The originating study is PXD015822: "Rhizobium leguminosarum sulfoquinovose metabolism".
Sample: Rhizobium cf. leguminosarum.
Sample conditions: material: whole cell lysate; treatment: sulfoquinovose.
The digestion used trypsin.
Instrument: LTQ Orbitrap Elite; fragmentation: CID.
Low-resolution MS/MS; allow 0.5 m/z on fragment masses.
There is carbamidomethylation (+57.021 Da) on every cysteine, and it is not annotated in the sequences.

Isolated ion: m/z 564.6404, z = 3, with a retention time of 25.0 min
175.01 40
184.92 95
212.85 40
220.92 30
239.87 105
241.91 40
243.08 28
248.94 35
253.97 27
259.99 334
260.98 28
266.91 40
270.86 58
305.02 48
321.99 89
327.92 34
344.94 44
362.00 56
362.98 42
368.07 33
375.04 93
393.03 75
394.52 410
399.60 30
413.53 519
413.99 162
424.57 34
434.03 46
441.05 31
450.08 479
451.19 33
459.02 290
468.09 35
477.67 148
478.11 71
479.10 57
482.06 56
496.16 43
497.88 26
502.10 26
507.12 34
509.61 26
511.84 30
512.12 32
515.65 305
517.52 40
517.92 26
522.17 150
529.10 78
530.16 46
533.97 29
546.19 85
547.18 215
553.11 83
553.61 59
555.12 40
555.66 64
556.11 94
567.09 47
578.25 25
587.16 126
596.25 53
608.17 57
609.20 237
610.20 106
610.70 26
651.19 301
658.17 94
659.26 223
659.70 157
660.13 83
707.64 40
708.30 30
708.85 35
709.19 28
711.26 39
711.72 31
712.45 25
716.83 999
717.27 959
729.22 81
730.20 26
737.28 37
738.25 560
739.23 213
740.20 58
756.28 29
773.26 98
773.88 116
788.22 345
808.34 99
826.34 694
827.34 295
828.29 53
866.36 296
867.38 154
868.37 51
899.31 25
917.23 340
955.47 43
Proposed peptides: {"NRPAGIEKPAAPDDLK": "99%"}
Modified residues: none | Chemical formula: C73H122N22O24 | Theoretical neutral mass: 1690.9002 Da | Matched intensity: 45% | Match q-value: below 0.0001 | Precursor neutral mass: 1690.899 Da
Peaks accounted for:
253.97 → b2-17
259.99 → y2
321.99 → b9^3+
368.07 → b3
375.04 → y3
413.53 → y8^2+
477.67 → y9^2+
496.16 → b5
553.11 → b11^2+
587.16 → y5
609.20 → b6
610.20 → b6 iso1
658.17 → y6
659.26 → b13^2+
716.83 → b14^2+
729.22 → y7
730.20 → y7 iso1
738.25 → b7
739.23 → b7 iso1
773.88 → b15^2+
808.34 → y8-18
826.34 → y8
827.34 → y8 iso1
866.36 → b8
867.38 → b8 iso1